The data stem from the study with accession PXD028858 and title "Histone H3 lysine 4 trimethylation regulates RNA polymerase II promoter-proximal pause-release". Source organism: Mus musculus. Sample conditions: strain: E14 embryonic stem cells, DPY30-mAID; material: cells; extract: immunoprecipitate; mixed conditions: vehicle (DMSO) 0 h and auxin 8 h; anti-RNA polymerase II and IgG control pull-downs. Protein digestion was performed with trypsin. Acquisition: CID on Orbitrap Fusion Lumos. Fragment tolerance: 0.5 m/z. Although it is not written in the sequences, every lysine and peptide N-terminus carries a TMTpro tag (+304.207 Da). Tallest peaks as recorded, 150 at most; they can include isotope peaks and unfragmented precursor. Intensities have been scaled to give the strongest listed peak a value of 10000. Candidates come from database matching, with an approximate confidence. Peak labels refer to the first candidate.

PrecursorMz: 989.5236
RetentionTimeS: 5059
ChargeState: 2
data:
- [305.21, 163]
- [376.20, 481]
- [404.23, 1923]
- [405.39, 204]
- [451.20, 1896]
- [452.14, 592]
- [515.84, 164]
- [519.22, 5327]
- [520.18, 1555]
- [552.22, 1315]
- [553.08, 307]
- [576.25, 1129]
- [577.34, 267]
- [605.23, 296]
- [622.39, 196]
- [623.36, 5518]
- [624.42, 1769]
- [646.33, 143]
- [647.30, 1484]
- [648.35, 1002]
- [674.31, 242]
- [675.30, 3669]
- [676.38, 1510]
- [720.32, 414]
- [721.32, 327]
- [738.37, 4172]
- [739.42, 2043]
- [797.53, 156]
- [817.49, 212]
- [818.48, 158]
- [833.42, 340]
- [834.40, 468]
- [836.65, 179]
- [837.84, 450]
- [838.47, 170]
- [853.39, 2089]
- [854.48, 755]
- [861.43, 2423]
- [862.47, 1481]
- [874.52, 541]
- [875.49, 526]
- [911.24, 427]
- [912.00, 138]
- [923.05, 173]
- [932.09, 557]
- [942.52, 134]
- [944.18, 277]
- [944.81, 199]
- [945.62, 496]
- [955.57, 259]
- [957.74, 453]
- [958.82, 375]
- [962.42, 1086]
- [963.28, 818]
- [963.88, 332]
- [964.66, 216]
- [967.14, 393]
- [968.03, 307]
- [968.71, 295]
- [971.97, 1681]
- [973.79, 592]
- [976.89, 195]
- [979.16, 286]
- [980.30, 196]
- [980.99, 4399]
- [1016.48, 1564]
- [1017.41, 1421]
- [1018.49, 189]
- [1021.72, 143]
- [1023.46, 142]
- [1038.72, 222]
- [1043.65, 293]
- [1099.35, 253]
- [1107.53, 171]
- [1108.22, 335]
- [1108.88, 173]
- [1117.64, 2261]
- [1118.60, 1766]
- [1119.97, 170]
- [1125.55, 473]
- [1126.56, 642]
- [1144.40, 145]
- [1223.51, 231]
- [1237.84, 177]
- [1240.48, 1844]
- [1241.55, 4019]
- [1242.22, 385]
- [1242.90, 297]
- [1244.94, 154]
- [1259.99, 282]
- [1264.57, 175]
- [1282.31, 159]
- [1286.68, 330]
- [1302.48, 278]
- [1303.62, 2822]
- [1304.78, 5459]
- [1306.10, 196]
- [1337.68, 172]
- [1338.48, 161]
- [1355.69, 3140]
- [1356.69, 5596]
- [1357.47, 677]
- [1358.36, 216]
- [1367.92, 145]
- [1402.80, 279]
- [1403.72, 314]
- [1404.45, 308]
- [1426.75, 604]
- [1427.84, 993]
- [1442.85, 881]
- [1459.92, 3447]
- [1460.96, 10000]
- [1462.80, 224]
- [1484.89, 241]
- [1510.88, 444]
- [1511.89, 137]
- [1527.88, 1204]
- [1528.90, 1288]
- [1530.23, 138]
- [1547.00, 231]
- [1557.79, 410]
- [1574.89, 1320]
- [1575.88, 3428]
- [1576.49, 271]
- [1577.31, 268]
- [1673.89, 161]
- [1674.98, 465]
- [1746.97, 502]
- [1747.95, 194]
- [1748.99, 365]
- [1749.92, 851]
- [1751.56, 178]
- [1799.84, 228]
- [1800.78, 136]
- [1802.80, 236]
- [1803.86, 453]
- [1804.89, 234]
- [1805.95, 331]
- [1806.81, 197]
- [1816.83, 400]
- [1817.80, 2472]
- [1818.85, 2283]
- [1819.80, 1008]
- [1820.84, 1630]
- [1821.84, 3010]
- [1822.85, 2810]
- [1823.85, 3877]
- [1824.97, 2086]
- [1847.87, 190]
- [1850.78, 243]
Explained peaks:
| m/z | ion |
|---|---|
| 451.20 | y1 +K |
| 552.22 | y2 +T |
| 623.36 | y3 +A |
| 738.37 | y4 +D |
| 853.39 | y5 +D |
| 1016.48 | y6 +Y |
| 1117.64 | y7 +T |
| 1303.62 | y8 +W |
| 1402.80 | y9 +V |
| 1459.92 | y10 +G |
| 1574.89 | y11 +D |
| 404.23 | b1 +V |
| 519.22 | b2 +D |
| 576.25 | b3 +G |
| 675.30 | b4 +V |
| 861.43 | b5 +W |
| 962.42 | b6 +T |
| 1125.55 | b7 +Y |
| 1240.48 | b8 +D |
| 1355.69 | b9 +D |
| 1426.75 | b10 +A |
| 720.32 | y4-H2O |
| 1557.79 | y11-NH3 |
| 1107.53 | b7-H2O |
| 376.20 | a1 |
| 647.30 | a4 |
| 833.42 | a5 |
| 405.39 | b1 13C |
| 452.14 | y1 13C |
| 520.18 | b2 13C |
| 553.08 | y2 13C |
| 577.34 | b3 13C |
| 624.42 | y3 13C |
| 676.38 | b4 13C |
| 739.42 | y4 13C |
| 854.48 | y5 13C |
| 862.47 | b5 13C |
| 963.28 | b6 13C |
| 1118.60 | y7 13C |
Match: VDGVWTYDDATK (near certain)
Modified residues: only the fixed ones | Monoisotopic mass: 1977.0341 Da | Error: -0.7 ppm | Share of listed intensity explained: 43% | Organism: Streptococcus sp. | Measured neutral mass: 1977.033 Da | Peptide ends: one end was not made by the enzyme | Order not shown by the fragments: none